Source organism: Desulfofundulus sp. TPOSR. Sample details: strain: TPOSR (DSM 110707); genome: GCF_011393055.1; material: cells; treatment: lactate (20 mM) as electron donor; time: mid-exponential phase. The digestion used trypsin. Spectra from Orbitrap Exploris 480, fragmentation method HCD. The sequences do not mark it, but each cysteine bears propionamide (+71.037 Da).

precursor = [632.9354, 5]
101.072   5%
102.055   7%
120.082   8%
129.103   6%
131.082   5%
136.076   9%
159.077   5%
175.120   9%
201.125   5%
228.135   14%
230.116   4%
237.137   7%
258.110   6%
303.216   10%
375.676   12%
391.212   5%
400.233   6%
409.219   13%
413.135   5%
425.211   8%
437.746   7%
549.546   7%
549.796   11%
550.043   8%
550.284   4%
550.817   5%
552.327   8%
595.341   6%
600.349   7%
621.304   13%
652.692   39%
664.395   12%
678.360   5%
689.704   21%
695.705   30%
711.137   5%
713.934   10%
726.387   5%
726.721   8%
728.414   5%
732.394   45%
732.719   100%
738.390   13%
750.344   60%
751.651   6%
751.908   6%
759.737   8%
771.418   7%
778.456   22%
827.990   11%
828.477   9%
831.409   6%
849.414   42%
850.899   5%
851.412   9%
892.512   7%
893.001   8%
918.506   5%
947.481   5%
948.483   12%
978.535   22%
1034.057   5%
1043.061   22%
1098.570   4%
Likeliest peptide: HVATPDEVVQEGDEVEVKVLNVDRAEKR (almost certain)
Calculated monoisotopic mass: 3159.6160 Da
Intensity explained: 58%
Backbone bonds with an ion: 17 of 27
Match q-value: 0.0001
Protein: 4-hydroxy-3-methylbut-2-enyl diphosphate reductase (ispH, A0A1M6HHQ0)
Observed mass: 3159.641 Da
Peak annotations:
- 101.072: immonium Q
- 102.055: immonium E
- 175.120: y1
- 228.135: int VQ
- 230.116: int QE-CO
- 237.137: b2
- 258.110: int QE
- 303.216: y2
- 375.676: b7^2
- 391.212: b4-H2O
- 409.219: b4
- 425.211: b8^2
- 550.817: y9^2
- 552.327: y14^3
- 595.341: y15^3
- 600.349: y10^2
- 621.304: b6
- 652.692: y17^3
- 664.395: y11^2
- 695.705: y18^3
- 713.934: y12^2
- 738.390: y19^3
- 750.344: b7
- 771.418: y20^3
- 778.456: y13^2
- 827.990: y14^2
- 831.409: b8-H2O
- 849.414: b8
- 892.512: y15^2
- 948.483: b9
- 978.535: y17^2
- 1034.057: y18-H2O^2
- 1043.061: y18^2
- 1098.570: y19-NH3^2